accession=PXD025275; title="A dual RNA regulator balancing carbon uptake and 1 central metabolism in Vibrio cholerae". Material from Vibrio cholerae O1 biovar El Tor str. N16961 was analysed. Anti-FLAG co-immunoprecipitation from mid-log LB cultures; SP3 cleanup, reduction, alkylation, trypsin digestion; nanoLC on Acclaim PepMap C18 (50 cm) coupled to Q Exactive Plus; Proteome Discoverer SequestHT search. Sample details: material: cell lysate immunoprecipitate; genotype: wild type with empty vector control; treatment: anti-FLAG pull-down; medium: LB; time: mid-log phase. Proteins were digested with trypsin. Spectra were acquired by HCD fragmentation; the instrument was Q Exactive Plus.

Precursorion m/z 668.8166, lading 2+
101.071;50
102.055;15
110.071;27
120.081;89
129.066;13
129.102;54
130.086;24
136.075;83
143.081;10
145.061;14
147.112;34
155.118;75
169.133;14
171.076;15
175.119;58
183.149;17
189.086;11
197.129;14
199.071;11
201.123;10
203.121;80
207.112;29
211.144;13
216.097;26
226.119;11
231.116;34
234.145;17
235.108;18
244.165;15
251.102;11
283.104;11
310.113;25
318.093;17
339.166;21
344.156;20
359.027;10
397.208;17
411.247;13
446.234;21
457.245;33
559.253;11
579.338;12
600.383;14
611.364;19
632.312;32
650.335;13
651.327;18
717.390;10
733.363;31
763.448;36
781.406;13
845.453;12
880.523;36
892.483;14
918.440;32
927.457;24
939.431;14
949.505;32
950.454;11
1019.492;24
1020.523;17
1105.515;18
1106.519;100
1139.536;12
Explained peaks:
101.071  immonium Q
175.119  y1
203.121  a2
231.116  b2
446.234  y4
632.312  y5
733.363  y6
918.440  y8
1019.492  y9
1106.519  y10
Ranking:
  VMSTGQTWGVDR, 0.99
Modified residues: none | Theoretical neutral mass: 1335.6241 Da | Backbone bonds with an ion: 7 of 11 | Observed mass: 1335.619 Da | Residues whose order the peaks leave open: V1-M2, G5-Q6, G9-D11